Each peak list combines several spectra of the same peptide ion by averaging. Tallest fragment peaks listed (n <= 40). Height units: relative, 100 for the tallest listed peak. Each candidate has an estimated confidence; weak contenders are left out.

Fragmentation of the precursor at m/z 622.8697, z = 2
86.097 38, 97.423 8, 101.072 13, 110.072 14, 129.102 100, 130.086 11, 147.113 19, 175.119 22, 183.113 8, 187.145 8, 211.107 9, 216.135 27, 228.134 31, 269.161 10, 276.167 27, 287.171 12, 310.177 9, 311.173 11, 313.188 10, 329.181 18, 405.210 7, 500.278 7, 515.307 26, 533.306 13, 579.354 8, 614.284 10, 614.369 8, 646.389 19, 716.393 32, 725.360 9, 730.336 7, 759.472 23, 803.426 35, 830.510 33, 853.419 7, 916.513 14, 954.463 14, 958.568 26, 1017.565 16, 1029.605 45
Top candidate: SKAQALLKETR
Reliability: almost certain
Modified residues: none
Molecular formula: C53H97N17O17
Calculated monoisotopic mass: 1243.7248 Da
Organism: Escherichia coli
Identified fragments: 86.097 immonium L/I, 101.072 immonium Q, 175.119 y1, 216.135 b2, 269.161 b3-H2O, 276.167 y2, 287.171 b3, 313.188 int QAL, 405.210 y3, 515.307 y9²⁺, 533.306 y4, 579.354 y10²⁺, 646.389 y5, 759.472 y6, 830.510 y7, 958.568 y8, 1029.605 y9

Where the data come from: The sample is from Escherichia coli. The fragmentation method was HCD.